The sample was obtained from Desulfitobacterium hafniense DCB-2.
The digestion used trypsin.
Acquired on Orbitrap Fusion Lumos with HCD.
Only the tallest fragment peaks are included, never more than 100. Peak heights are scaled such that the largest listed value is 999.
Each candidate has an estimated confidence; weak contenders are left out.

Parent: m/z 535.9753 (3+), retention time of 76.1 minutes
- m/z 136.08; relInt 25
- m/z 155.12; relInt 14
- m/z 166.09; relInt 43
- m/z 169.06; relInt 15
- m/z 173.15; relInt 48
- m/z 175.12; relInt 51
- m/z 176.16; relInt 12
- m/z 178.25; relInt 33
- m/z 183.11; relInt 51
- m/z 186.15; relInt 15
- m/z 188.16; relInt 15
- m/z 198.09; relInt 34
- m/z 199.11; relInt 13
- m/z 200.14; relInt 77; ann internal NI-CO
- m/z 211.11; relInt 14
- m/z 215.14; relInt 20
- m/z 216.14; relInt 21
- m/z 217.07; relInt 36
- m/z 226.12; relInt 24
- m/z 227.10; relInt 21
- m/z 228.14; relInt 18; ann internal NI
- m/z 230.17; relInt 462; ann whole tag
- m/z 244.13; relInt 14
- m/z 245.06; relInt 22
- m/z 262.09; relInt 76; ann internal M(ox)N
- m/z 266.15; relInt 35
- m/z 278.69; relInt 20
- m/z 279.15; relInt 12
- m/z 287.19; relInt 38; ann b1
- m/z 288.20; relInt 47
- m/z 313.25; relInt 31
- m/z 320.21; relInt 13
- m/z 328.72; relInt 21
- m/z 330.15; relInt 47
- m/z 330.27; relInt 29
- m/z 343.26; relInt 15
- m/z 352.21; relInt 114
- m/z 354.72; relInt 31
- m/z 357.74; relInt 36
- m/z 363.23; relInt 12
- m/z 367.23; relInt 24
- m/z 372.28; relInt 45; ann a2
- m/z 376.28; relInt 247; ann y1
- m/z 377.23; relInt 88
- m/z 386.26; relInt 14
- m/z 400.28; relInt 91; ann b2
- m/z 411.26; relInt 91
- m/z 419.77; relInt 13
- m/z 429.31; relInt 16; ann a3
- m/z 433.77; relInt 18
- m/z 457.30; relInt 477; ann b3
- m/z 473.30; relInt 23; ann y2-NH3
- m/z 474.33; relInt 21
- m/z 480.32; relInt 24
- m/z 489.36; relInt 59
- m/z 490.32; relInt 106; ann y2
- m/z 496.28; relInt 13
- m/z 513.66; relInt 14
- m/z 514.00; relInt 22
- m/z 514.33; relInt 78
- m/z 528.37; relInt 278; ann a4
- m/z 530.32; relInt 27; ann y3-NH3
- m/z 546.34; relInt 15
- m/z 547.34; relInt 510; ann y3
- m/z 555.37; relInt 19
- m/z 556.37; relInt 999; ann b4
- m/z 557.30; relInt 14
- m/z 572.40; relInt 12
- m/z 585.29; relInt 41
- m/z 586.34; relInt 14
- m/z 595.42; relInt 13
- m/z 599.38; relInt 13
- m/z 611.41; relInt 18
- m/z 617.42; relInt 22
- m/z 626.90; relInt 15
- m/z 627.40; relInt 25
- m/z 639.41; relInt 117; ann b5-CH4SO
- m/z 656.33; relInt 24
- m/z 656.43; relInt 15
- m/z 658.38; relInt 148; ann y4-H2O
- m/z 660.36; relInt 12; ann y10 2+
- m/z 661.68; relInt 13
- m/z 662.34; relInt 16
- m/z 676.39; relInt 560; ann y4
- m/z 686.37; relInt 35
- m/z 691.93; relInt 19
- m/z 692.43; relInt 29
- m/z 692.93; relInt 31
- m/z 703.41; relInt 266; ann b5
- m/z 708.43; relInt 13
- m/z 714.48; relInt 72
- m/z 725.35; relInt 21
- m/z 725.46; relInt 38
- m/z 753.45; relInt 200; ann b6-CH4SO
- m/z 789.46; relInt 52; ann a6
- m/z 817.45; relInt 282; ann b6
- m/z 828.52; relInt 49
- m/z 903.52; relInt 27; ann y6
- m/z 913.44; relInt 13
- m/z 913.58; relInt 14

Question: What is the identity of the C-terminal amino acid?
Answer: Lysine, symbol K.

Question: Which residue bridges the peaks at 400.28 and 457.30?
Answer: The step is 57.02; glycine (G) has residue mass 57.02 and matches it.

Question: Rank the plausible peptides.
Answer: (tmt)-GLGVM(ox)NIEGNK(tmt) (confidence 0.99)